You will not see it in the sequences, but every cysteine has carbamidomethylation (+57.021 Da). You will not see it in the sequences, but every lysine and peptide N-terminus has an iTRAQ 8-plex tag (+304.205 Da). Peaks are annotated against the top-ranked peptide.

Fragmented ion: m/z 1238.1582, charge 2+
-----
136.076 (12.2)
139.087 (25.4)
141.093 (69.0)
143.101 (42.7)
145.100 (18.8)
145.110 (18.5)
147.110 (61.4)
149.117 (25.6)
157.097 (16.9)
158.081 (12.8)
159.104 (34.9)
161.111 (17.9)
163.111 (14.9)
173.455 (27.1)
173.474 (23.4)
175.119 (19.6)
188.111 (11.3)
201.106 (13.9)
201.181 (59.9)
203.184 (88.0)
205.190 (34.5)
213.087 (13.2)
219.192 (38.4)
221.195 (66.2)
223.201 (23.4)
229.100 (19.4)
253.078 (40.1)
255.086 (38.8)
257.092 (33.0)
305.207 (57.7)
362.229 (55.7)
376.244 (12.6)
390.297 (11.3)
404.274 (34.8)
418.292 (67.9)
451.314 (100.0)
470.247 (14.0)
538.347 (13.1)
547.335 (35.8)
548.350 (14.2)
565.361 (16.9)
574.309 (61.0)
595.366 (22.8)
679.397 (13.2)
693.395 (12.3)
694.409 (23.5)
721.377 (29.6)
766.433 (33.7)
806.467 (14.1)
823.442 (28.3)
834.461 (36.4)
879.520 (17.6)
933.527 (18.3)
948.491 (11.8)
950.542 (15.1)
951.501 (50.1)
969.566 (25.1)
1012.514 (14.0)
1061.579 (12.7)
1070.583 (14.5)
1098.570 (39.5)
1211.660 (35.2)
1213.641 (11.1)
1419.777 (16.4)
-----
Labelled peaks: 451.314 (y1), 538.347 (y2), 595.366 (y3), 969.566 (y7), 951.501 (y15(2+)), 362.229 (b1), 574.309 (b3), 721.377 (b4), 834.461 (b5), 933.527 (b6), 806.467 (a5), 305.207 (tag ion)
Sequence: GPDFLVTEVEN(+0.98)GGFLGSK
Conf.: good, 90%
Also possible: nothing close
Formula: C98[13C]14H175N25[15N]2O35; Mass error: -5.5 ppm; Explained intensity: 25%; Bond coverage: 9 of 17; Species: Sus scrofa; Neutral mass: 2474.302 Da

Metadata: This one is from Sus scrofa domesticus. The sample: run type: fraction series; strain: Duroc x Landrace x Large White crossbred; material: longissimus dorsi skeletal muscle; multiplexed diets: control (1.31% lysine), lysine deficiency (0.83% lysine), lysine rescue, pooled reference; fraction: 12. The protein sample was treated with trypsin for digestion. MS2 spectra: HCD, acquired on Orbitrap Fusion.